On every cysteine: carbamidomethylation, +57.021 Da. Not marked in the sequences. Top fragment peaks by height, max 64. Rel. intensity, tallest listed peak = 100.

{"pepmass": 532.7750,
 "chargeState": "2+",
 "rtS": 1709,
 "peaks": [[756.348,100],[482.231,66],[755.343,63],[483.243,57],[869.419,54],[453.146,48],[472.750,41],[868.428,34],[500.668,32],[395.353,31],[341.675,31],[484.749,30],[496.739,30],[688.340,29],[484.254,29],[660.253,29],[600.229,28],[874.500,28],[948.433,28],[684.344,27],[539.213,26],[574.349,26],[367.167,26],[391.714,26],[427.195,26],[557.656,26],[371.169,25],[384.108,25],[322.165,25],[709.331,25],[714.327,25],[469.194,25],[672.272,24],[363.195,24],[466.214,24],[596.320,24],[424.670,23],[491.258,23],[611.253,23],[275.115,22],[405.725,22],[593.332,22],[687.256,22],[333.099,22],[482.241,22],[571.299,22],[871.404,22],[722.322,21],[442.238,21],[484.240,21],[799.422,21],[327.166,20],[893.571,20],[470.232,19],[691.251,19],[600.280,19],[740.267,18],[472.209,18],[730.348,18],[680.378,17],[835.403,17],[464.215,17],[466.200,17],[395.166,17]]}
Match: VPICLPTQH 85%
Mods: only the fixed ones
Precursor error: -12.2 ppm
Share of listed intensity explained: 15%
Backbone bonds with an ion: 5 of 8
Specificity: one end was not made by the enzyme
Peak identities:
mz,ion
367.17,y3-H2O
482.23,y4
483.24,y8++
680.38,b6
755.34,y6
868.43,y7

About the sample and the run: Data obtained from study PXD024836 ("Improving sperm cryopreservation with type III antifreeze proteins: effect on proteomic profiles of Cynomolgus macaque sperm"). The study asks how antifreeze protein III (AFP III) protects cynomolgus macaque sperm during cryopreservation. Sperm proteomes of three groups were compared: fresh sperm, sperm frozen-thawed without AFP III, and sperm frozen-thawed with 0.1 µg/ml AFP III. Conditions of this sample: organism: Macaca fascicularis; material: sperm. Proteolysis: trypsin. The measurements were made on timsTOF Pro.